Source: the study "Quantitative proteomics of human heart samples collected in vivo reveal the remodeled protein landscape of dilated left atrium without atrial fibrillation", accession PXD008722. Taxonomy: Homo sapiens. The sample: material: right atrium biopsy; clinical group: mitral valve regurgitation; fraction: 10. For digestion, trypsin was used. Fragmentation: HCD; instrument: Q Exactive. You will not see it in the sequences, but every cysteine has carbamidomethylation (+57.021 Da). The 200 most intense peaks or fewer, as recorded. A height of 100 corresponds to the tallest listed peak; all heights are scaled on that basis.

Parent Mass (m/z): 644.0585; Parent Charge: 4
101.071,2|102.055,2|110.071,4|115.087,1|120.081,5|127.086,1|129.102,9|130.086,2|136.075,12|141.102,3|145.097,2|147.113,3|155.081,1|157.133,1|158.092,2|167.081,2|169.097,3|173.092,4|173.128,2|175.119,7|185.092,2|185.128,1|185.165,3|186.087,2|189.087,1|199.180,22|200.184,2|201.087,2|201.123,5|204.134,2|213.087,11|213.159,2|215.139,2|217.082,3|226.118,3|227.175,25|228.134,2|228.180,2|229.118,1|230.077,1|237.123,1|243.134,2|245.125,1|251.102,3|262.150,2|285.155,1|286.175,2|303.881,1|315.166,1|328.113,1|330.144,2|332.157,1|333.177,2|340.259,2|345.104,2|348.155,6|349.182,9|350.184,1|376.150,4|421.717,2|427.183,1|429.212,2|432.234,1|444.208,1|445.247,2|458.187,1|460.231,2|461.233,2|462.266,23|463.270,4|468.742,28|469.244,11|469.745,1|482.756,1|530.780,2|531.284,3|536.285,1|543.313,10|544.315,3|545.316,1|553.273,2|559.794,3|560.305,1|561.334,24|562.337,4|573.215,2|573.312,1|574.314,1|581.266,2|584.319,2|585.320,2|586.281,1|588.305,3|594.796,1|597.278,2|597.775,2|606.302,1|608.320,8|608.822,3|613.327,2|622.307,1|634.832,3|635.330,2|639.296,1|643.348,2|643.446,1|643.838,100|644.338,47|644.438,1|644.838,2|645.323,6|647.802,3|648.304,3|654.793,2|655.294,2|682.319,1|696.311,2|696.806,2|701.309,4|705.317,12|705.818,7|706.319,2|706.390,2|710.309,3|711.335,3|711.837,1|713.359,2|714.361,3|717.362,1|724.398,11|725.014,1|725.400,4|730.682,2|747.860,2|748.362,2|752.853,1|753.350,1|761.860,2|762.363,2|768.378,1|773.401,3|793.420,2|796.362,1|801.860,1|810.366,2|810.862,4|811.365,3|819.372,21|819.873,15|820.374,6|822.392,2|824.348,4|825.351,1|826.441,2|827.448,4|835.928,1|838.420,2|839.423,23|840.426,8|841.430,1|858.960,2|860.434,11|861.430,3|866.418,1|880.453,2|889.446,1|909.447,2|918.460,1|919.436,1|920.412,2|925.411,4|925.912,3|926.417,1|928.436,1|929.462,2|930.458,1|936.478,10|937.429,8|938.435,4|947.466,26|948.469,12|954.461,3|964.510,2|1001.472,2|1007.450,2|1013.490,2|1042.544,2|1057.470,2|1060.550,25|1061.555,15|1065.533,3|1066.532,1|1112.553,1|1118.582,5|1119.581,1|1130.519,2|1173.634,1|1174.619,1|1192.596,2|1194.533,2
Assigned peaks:
| m/z | ion |
|---|---|
| 175.12 | y1 |
| 262.15 | y2 |
| 349.18 | y3 |
| 462.27 | y4 |
| 561.33 | y5 |
| 724.40 | y6 |
| 839.42 | y7 |
| 936.48 | y8 |
| 468.74 | y8²⁺ |
| 217.08 | b2 |
| 444.21 | b4 |
| 581.27 | b5 |
| 710.31 | b6 |
| 824.35 | b7 |
| 937.43 | b8 |
| 1065.53 | b9 |
| 647.80 | b12²⁺ |
| 705.32 | b13²⁺ |
| 761.86 | b14²⁺ |
| 819.37 | b15²⁺ |
| 925.41 | b17²⁺ |
| 158.09 | y1-NH3 |
| 245.13 | y2-NH3 |
| 332.16 | y3-NH3 |
| 706.39 | y6-H2O |
| 822.39 | y7-NH3 |
| 918.46 | y8-H2O |
| 460.23 | y8-NH3²⁺ |
| 427.18 | b4-NH3 |
| 920.41 | b8-NH3 |
| 639.30 | b12-NH3²⁺ |
| 696.31 | b13-H2O²⁺ |
| 696.81 | b13-NH3²⁺ |
| 752.85 | b14-H2O²⁺ |
| 753.35 | b14-NH3²⁺ |
| 810.37 | b15-H2O²⁺ |
| 810.86 | b15-NH3²⁺ |
| 189.09 | a2 |
| 553.27 | a5 |
| 682.32 | a6 |
| 796.36 | a7 |
| 909.45 | a8 |
| 173.13 | internal LS-CO |
| 185.09 | internal DP-CO |
| 185.17 | internal VL-CO |
| 201.12 | internal LS |
| 213.09 | internal DP |
| 213.16 | internal VL |
| 228.13 | internal LN |
| 229.12 | internal DL |
| 230.08 | internal GGD |
| 328.11 | internal DPN[Deamidated] |
| 345.10 | internal GGDD |
| 376.15 | internal PN[Deamidated]Y |
| 588.31 | internal PN[Deamidated]YVL |
| 102.06 | immonium E |
| 110.07 | immonium H |
| 136.08 | immonium Y |
| 350.18 | y3+i |
| 463.27 | y4+i |
| 469.24 | y8²⁺+i |
| 469.75 | y8²⁺+2i |
| 562.34 | y5+i |
| 648.30 | b12²⁺+i |
| 705.82 | b13²⁺+i |
| 706.32 | b13²⁺+2i |
| 725.40 | y6+i |
| 762.36 | b14²⁺+i |
| 811.37 | b15-NH3²⁺+i |
| 819.87 | b15²⁺+i |
| 820.37 | b15²⁺+2i |
| 825.35 | b7+i |
| 840.43 | y7+i |
| 841.43 | y7+2i |
| 925.91 | b17²⁺+i |
| 926.42 | b17²⁺+2i |
| 938.44 | b8+i |
| 1066.53 | b9+i |
Possible sequences:
1. TDLNHENLKGGDDLDPN[Deamidated]YVLSSR, confident
Elemental formula: C108H169N31O42; Calculated mass: 2572.2041 Da; Error: +0.3 ppm; Share of listed intensity explained: 42%; Protein: Creatine kinase M-type (CKM, P06732); Protein positions: 108-130